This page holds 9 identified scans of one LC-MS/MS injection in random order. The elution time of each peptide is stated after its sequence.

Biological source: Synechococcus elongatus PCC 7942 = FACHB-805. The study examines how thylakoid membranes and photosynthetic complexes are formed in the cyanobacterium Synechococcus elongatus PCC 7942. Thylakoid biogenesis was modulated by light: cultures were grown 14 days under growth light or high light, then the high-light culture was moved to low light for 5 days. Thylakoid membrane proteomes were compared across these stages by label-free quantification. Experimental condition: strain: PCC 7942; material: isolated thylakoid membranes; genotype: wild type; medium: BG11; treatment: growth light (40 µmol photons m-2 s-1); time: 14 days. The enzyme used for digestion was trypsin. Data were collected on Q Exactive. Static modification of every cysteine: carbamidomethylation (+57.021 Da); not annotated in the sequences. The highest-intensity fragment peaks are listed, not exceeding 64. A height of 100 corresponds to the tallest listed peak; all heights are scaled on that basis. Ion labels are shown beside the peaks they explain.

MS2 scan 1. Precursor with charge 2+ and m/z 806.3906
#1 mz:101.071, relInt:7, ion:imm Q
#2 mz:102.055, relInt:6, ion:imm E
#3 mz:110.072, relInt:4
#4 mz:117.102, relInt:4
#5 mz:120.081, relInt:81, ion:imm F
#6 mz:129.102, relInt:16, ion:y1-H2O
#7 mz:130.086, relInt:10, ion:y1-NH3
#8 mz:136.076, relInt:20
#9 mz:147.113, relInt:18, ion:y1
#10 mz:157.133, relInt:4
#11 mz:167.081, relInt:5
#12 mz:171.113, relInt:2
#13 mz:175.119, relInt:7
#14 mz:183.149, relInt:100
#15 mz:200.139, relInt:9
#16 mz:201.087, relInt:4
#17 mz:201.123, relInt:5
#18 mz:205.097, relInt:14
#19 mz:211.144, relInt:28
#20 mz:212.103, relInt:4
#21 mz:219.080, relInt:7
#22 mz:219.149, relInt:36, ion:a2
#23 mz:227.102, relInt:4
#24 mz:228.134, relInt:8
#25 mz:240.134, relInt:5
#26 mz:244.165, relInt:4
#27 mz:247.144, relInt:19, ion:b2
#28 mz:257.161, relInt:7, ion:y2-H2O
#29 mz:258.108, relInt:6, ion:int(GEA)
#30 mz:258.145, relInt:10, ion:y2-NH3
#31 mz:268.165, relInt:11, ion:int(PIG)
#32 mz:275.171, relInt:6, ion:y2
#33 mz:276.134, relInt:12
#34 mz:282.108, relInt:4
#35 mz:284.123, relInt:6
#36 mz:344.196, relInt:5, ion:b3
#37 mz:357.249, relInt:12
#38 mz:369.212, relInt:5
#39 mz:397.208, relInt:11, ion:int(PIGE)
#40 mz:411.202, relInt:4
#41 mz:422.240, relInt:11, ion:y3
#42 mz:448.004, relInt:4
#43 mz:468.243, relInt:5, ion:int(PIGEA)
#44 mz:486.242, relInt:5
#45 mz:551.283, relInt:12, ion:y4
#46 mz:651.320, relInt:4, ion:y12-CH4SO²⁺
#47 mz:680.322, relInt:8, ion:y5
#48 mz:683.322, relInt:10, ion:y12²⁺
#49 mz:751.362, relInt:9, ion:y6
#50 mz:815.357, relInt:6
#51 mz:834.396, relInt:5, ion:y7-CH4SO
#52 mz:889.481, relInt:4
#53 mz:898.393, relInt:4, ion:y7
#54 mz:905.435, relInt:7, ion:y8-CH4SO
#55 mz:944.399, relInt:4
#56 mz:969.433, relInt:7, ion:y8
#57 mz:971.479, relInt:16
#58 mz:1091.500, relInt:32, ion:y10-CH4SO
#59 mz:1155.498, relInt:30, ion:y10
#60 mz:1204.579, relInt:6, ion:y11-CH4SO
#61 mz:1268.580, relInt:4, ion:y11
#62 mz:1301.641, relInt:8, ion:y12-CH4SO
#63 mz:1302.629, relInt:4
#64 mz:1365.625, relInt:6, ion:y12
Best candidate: VFPIGEAM(ox)AEEFQK
Estimated probability: 99%
RT (min): 51.2

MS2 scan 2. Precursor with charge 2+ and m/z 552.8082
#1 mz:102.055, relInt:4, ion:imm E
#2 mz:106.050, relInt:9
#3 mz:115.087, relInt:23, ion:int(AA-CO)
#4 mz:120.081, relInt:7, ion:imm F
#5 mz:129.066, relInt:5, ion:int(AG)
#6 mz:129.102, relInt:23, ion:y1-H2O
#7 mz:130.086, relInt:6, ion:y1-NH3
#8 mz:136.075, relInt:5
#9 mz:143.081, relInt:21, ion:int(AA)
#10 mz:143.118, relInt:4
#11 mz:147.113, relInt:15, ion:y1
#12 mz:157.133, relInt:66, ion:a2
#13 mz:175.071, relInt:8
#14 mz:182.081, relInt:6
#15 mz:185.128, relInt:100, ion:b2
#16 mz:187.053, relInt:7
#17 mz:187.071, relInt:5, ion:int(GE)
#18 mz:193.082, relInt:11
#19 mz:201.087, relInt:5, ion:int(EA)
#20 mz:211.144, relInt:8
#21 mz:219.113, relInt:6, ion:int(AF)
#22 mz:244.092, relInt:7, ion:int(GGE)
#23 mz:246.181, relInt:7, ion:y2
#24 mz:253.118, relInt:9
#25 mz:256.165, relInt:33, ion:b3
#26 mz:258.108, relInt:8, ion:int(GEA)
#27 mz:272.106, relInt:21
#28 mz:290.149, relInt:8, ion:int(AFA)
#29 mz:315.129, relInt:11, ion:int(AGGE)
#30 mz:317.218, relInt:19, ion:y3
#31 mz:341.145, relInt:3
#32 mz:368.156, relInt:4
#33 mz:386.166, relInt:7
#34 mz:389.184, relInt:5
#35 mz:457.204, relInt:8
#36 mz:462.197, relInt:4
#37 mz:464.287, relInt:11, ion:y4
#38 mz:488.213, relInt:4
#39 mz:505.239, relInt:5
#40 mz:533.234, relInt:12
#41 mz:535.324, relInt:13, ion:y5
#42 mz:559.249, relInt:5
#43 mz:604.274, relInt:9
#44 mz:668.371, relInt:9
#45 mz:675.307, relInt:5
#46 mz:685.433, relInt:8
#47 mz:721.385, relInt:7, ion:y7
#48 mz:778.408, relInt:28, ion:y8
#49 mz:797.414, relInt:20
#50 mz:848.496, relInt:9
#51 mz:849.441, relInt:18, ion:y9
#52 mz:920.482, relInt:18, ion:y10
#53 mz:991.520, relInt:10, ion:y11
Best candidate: IAAAGGEAFAVK
Estimated probability: 99%
RT (min): 37.0

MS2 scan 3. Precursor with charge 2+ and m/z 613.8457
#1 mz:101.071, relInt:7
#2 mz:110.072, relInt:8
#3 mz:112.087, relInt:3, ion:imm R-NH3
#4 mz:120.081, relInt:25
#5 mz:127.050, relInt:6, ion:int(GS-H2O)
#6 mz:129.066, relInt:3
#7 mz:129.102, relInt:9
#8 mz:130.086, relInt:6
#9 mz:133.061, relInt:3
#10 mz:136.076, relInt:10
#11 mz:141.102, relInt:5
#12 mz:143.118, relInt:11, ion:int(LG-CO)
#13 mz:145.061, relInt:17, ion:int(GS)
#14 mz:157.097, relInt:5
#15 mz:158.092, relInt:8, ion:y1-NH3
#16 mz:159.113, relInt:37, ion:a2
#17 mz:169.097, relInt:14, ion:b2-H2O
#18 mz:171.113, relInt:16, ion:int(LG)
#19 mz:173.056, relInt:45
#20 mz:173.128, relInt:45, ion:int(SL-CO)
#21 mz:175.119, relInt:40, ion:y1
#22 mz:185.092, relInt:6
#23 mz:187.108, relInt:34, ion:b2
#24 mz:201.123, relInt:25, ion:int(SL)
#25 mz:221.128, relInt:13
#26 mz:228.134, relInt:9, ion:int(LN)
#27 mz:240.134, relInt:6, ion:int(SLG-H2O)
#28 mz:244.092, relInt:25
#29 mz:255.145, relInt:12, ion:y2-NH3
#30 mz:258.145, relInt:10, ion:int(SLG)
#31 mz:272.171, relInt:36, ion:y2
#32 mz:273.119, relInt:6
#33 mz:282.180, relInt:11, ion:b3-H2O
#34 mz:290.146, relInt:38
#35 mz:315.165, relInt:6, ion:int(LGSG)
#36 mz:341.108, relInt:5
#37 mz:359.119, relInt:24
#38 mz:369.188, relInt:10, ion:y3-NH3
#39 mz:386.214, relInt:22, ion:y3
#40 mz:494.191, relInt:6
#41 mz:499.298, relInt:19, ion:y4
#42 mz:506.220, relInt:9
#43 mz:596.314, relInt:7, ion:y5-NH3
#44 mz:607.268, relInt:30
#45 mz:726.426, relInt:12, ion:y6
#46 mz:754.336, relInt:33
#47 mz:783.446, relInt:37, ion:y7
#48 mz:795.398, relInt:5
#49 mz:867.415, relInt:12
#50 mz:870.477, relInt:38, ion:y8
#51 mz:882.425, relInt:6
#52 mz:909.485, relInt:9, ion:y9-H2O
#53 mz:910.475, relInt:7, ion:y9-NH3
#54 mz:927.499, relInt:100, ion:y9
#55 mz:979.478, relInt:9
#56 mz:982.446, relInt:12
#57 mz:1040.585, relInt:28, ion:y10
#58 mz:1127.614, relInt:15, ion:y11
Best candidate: VSLGSGLNLNPR
Estimated probability: 99%
RT (min): 46.4

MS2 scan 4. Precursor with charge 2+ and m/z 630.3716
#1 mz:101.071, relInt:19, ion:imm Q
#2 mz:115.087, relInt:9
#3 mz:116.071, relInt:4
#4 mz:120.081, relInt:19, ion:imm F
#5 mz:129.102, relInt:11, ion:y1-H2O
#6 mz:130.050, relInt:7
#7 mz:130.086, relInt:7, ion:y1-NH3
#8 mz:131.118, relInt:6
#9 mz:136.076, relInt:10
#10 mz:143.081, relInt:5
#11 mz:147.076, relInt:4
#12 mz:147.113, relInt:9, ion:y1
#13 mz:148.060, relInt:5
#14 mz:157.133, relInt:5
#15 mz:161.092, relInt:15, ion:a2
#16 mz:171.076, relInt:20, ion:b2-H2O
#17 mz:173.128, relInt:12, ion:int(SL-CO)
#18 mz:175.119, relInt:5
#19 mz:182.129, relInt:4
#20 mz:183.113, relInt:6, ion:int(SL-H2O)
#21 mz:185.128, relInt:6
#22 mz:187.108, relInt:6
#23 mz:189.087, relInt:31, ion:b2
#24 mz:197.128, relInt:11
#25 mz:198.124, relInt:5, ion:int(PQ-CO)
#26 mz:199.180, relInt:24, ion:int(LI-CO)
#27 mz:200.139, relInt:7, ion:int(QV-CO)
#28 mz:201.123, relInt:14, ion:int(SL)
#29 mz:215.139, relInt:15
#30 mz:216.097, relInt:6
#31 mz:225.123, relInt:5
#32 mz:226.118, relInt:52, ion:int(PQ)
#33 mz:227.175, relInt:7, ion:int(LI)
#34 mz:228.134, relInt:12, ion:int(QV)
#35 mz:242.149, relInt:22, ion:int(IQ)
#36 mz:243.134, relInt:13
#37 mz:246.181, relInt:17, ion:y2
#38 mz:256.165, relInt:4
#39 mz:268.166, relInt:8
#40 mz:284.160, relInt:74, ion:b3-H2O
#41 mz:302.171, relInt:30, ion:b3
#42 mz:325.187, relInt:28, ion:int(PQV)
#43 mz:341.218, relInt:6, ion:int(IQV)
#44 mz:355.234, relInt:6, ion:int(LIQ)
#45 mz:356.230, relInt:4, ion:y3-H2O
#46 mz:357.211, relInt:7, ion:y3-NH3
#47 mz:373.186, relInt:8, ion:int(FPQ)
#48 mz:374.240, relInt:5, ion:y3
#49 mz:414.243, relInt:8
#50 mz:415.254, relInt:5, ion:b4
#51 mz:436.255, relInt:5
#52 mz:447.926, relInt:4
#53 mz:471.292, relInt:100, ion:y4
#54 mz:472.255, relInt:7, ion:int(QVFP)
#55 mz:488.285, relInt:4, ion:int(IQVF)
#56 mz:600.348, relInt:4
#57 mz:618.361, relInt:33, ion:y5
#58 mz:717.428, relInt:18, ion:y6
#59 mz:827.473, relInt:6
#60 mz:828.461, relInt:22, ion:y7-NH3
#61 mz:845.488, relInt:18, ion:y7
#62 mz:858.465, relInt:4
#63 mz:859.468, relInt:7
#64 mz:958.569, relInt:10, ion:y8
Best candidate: TSLIQVFPQVK
Estimated probability: 99%
RT (min): 55.8

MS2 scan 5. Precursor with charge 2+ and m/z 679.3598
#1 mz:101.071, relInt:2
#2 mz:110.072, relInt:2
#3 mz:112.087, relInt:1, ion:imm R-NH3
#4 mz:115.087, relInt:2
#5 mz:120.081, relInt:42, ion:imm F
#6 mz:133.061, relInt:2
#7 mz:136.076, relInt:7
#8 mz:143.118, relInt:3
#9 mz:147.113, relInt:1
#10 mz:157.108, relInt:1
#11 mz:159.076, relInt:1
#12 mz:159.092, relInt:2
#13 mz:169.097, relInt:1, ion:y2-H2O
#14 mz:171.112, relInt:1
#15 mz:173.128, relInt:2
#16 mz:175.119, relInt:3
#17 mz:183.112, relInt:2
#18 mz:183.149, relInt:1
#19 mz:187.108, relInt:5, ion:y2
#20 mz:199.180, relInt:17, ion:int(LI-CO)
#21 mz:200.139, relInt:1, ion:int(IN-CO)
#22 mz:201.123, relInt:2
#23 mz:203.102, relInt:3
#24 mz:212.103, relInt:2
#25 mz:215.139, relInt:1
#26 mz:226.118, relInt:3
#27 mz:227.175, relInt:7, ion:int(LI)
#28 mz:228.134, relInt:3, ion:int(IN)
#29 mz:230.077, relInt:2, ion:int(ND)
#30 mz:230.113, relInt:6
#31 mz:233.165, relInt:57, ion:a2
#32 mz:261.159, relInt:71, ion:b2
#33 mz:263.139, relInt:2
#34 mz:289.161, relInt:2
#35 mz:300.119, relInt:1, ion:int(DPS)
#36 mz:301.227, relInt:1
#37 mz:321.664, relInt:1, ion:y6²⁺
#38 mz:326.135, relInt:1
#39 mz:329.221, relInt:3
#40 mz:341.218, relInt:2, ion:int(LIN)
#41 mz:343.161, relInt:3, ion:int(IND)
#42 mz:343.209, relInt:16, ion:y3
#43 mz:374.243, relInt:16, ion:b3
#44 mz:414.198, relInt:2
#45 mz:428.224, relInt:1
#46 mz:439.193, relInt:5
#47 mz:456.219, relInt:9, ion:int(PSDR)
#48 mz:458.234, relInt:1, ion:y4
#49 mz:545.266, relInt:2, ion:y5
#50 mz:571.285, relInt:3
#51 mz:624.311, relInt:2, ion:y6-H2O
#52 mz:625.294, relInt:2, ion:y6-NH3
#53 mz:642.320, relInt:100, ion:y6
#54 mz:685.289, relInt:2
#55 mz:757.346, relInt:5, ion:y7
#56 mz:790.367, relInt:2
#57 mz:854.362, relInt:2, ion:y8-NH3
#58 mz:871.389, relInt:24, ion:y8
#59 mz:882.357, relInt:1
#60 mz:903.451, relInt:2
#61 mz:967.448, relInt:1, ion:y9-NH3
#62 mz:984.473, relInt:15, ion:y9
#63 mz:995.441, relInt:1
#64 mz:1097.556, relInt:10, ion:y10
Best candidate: LFLINDPSDRPA
Estimated probability: 99%
RT (min): 53.9

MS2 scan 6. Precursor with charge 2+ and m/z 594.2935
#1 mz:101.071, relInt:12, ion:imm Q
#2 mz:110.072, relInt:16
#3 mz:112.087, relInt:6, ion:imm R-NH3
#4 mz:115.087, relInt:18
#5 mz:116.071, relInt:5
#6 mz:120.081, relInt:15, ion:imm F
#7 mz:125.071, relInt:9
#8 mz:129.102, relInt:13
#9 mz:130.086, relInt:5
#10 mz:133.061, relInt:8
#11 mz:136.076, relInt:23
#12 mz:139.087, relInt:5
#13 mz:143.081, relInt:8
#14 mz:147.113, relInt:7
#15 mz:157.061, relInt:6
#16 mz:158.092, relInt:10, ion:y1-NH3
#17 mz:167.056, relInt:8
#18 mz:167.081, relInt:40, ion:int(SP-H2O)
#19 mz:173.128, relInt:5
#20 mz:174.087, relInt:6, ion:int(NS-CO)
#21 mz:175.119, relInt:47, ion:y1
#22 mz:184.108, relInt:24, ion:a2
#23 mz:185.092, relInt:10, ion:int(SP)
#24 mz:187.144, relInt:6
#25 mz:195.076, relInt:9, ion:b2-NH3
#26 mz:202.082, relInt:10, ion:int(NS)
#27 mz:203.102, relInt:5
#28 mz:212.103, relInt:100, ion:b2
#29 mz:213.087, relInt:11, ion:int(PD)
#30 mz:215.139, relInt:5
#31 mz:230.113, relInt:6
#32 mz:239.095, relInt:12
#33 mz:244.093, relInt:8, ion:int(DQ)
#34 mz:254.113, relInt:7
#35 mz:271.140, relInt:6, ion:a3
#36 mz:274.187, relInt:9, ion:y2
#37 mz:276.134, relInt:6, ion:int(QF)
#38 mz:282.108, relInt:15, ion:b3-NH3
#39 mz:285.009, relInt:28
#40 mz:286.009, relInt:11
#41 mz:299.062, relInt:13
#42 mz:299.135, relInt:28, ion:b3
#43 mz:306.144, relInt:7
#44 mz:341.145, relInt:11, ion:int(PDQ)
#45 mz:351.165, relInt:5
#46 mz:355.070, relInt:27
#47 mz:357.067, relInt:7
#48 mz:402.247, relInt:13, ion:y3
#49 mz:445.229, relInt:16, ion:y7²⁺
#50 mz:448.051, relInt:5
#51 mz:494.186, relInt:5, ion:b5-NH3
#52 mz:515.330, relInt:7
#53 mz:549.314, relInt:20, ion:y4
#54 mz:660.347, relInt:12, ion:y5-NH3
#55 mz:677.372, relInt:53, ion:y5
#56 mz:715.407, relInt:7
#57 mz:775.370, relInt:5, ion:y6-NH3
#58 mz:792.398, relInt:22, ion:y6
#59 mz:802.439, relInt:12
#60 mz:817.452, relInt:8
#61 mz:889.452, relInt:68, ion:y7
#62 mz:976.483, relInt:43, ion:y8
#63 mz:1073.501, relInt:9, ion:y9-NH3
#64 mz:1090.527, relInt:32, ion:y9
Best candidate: PNSPDQFQVR
Estimated probability: 99%
RT (min): 32.3

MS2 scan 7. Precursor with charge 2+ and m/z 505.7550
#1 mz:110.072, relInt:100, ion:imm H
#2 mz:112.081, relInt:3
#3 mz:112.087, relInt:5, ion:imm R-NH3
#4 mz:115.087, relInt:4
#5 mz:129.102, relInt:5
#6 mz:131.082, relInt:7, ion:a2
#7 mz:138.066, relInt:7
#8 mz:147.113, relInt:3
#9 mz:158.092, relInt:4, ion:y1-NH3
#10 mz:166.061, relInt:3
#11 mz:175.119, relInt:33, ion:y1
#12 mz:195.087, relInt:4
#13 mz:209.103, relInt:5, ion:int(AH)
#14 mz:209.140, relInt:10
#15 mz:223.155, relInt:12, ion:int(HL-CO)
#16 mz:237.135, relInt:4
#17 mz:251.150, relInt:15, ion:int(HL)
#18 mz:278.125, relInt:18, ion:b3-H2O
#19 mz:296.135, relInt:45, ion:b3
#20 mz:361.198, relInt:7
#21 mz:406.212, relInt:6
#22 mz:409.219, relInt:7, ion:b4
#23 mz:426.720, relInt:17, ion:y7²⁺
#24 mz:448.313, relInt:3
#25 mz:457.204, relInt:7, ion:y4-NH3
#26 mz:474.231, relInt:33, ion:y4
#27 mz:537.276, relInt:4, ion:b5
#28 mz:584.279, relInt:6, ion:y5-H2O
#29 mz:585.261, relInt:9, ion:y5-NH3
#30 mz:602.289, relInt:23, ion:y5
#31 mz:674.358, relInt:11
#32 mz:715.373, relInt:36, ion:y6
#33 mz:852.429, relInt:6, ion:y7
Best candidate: SAHLQPSDR
Estimated probability: 99%
RT (min): 18.9

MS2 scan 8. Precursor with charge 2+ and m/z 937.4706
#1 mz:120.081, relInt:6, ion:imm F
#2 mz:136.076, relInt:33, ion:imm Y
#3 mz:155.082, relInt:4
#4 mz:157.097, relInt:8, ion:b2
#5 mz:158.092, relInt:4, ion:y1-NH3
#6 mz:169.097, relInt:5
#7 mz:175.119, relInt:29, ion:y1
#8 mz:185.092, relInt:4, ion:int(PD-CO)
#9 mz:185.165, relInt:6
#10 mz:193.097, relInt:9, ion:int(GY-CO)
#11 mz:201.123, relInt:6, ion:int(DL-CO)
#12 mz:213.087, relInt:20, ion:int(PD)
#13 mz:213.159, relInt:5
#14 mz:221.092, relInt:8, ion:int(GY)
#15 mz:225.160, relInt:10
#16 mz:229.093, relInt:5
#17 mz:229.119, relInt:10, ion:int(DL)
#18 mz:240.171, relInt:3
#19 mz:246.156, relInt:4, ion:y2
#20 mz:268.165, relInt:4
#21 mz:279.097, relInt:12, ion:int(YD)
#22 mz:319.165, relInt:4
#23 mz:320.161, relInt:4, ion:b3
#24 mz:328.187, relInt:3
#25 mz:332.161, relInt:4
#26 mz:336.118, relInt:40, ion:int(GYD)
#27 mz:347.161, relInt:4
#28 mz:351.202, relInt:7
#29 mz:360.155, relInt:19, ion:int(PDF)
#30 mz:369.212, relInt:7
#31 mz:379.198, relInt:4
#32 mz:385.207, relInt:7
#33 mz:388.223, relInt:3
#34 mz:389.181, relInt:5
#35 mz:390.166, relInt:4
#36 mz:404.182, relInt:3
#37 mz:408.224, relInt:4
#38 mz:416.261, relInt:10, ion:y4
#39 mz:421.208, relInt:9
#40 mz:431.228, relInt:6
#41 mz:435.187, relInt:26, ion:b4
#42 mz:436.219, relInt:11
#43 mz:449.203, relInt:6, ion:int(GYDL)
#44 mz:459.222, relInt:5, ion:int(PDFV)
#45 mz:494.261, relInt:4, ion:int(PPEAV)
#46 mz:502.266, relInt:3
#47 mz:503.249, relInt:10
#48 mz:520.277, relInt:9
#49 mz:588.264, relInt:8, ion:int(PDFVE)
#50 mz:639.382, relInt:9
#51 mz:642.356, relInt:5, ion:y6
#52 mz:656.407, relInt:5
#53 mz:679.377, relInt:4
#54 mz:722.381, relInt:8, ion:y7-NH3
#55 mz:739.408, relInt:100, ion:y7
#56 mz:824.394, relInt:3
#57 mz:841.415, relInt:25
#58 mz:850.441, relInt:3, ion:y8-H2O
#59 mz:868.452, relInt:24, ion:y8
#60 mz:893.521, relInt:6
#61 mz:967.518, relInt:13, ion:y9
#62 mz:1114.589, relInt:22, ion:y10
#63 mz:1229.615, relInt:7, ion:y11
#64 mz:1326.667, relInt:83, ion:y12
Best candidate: VGYDLPDFVEPPEAVAR
Estimated probability: 99%
RT (min): 64.1

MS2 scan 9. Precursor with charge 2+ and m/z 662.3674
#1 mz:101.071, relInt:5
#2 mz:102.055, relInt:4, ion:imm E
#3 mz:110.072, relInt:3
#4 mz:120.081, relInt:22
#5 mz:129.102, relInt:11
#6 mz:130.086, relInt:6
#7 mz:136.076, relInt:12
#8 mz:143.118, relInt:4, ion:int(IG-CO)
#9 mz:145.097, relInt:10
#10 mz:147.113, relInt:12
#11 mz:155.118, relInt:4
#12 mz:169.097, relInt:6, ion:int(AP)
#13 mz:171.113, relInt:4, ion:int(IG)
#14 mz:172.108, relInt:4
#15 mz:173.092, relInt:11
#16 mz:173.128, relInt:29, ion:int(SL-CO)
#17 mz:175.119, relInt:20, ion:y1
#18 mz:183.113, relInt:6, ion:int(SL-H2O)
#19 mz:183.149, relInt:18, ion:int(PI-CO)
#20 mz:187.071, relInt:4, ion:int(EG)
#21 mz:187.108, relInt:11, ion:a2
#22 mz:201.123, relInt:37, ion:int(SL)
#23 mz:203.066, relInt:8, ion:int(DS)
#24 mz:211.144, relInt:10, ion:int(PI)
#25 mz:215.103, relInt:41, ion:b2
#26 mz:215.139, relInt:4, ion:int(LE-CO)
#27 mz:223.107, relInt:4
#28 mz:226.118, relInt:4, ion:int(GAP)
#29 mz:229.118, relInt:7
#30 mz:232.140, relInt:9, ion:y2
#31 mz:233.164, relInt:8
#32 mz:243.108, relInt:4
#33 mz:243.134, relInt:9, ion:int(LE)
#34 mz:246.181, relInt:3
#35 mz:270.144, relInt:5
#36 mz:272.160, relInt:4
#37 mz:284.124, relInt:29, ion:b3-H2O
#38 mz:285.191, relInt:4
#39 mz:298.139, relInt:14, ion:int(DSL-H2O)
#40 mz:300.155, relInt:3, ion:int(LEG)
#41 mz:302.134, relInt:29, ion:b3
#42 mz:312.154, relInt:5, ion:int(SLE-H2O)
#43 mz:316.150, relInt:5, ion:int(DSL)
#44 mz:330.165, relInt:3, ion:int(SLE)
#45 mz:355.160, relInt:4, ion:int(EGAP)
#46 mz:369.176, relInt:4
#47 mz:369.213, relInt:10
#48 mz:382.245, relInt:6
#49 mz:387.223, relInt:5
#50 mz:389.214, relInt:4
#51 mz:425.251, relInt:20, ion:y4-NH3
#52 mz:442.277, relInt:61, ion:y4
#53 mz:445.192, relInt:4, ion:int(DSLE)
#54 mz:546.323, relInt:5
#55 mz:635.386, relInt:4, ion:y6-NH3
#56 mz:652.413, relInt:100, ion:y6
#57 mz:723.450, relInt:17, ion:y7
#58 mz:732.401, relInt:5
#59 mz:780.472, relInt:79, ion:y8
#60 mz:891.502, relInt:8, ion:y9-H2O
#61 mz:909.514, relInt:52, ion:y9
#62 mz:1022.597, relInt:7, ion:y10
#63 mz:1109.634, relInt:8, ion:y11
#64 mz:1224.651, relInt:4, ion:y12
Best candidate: VDSLEGAPIPIGR
Estimated probability: 99%
RT (min): 50.4